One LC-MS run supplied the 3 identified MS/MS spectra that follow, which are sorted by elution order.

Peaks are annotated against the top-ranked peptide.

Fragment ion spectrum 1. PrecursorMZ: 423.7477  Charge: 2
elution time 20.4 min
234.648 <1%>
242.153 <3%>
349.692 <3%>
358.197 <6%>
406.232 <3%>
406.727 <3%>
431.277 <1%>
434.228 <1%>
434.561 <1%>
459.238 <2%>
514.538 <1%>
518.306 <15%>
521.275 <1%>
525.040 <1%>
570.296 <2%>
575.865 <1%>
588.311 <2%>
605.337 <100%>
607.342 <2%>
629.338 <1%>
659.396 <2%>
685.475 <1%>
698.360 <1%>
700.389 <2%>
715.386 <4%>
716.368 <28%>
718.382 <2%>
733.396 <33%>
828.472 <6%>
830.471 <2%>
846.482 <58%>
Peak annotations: 431.277 [y4] | 518.306 [y5 +S] | 605.337 [y6 +S] | 733.396 [y7 +Q] | 242.153 [b2 +IQ] | 629.338 [b6] | 588.311 [y6-NH3] | 715.386 [y7-H2O] | 716.368 [y7-NH3] | 358.197 [y7-H2O++] | 846.482 [precursor]
Hits:
1. IQSSGRAK | near certain, 99%
PTMs: none; Elemental formula: C34H63N13O12; Precursor error: +10.5 ppm; Bond coverage: 5 of 7; Observed mass: 845.481 Da

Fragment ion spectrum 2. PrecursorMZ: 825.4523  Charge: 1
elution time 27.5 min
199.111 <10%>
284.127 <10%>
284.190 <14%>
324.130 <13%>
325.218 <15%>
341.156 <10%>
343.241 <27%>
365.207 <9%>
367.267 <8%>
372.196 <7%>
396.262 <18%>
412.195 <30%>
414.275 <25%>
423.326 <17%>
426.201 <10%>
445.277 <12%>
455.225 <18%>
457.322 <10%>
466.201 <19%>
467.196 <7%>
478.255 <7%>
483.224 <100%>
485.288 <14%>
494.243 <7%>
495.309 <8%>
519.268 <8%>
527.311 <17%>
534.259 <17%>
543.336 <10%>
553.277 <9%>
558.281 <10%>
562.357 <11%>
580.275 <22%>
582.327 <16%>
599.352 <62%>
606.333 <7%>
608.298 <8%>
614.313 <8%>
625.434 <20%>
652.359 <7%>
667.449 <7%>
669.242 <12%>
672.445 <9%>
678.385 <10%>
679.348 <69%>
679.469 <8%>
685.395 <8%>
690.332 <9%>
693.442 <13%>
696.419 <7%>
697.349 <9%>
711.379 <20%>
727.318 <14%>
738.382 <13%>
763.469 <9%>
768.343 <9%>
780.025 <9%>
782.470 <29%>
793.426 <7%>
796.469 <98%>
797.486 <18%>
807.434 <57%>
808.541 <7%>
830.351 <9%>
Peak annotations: 343.241 [y3 +PVK] | 414.275 [y4 +A] | 599.352 [y6 +GQ] | 284.127 [b3 +PEG] | 412.195 [b4 +Q] | 483.224 [b5 +A] | 580.275 [b6 +P] | 679.348 [b7 +V] | 396.262 [y4-H2O] | 582.327 [y6-NH3] | 711.379 [y7-NH3] | 466.201 [b5-NH3] | 199.111 [a2] | 455.225 [a5] | 807.434 [precursor-H2O] | 467.196 [b5-NH3 isotope]
Hits:
1. PEGQAPVK | very likely, 95%
PTMs: none; Elemental formula: C36H60N10O12; Precursor error: +7.0 ppm; Bond coverage: 6 of 7; From protein: Transgelin-2 (TAGLN2, P37802); Observed mass: 824.445 Da

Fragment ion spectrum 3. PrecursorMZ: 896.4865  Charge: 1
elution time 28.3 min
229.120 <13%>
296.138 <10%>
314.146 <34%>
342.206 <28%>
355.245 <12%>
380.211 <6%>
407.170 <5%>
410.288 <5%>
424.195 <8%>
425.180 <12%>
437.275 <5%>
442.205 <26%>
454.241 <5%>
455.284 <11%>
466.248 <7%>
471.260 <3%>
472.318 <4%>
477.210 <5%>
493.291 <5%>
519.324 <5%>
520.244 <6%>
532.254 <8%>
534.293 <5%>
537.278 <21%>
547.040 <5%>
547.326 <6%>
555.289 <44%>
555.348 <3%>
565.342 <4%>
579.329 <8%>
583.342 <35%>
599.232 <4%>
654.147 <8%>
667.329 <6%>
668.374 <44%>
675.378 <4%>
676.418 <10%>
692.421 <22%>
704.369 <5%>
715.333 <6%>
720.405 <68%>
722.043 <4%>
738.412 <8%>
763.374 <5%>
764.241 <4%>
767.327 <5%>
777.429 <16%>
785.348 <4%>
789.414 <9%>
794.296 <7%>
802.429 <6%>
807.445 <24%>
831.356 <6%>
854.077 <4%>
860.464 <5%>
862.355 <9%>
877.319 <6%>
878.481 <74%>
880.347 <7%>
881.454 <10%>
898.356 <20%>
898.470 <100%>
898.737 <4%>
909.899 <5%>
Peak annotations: 314.146 [y3 +HSA] | 442.205 [y4 +Q] | 555.289 [y5 +L] | 668.374 [y6 +I] | 229.120 [b2 +EV] | 342.206 [b3 +I] | 455.284 [b4 +L] | 583.342 [b5 +Q] | 720.405 [b6 +H] | 807.445 [b7 +S] | 296.138 [y3-H2O] | 424.195 [y4-H2O] | 425.180 [y4-NH3] | 537.278 [y5-H2O] | 437.275 [b4-H2O] | 565.342 [b5-H2O] | 789.414 [b7-H2O] | 555.348 [a5] | 878.481 [precursor-H2O] | 466.248 [int. LQHS]
Hits:
1. EVILQHSA | near certain, 99%
PTMs: none; Elemental formula: C39H65N11O13; Precursor error: +3.2 ppm; Bond coverage: 6 of 7; From protein: Laminin subunit beta-1 (LAMB1, P07942); Observed mass: 895.479 Da

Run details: The biological material was derived from Homo sapiens. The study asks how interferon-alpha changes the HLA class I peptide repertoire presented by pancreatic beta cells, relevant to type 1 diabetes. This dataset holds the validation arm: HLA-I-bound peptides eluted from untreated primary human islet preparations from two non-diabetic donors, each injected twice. Islets lysed by bead beating in IGEPAL buffer; HLA-I complexes immunoprecipitated with W6/32 beads, peptides acid-eluted, 5 kDa filtered, C18 cleaned; nanoElute Aurora C18 60 min gradient on timsTOF SCP, DDA-PASEF. The sample: material: pancreatic islets; clinical group: non-diabetic donor; treatment: none (untreated); extract: HLA class I-bound peptides (W6/32 immunoprecipitation). Peptides analyzed as is, no protease digest. Instrument = timsTOF SCP.